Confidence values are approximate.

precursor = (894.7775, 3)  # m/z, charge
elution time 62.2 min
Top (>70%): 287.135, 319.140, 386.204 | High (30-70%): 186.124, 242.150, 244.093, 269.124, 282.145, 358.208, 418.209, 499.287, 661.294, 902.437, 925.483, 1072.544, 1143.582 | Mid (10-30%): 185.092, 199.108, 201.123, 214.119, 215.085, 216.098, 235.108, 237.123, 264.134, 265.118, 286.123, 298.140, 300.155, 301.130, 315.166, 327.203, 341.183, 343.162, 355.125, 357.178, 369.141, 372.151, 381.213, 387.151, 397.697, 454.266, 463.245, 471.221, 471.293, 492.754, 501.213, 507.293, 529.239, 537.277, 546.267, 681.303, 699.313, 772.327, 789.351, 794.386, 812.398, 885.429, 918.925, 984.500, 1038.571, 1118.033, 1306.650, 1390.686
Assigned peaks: 319.140 (y2 +YH) | 418.209 (y3 +V) | 546.267 (y4 +Q) | 661.294 (y5 +D) | 789.351 (y6 +Q) | 902.437 (y7 +L) | 1072.544 (y9 +GI) | 1143.582 (y10 +A) | 1306.650 (y11 +Y) | 287.135 (b3 +ATN) | 386.204 (b4 +V) | 499.287 (b5 +L) | 301.130 (y2-H2O) | 529.239 (y4-NH3) | 772.327 (y6-NH3) | 269.124 (b3-H2O) | 885.429 (b9-H2O) | 984.500 (b10-H2O) | 358.208 (a4) | 471.293 (a5) | 186.124 (NV-CO internal) | 201.123 (LS internal) | 214.119 (NV internal) | 216.098 (TN internal) | 235.108 (YA internal) | 237.123 (TY-CO internal) | 242.150 (LQ internal) | 244.093 (QD internal) | 265.118 (TY internal) | 315.166 (TNV internal) | 327.203 (NVL internal) | 343.162 (DQV internal) | 357.178 (LQD internal) | 372.151 (QDQ internal) | 471.221 (QDQV internal)
Top hit: ATNVLSDTTVAAMTYAGILQDQVYH
Estimated probability: 0.99
Theoretical neutral mass: 2681.3007 Da
Error: +3.7 ppm
Backbone bonds with an ion: 12 of 24
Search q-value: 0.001

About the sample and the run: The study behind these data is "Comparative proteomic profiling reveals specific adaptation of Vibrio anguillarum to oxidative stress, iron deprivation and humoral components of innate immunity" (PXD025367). Experimental condition: organism: Vibrio anguillarum. The protease used was trypsin. Fragmentation: HCD; instrument: Q Exactive.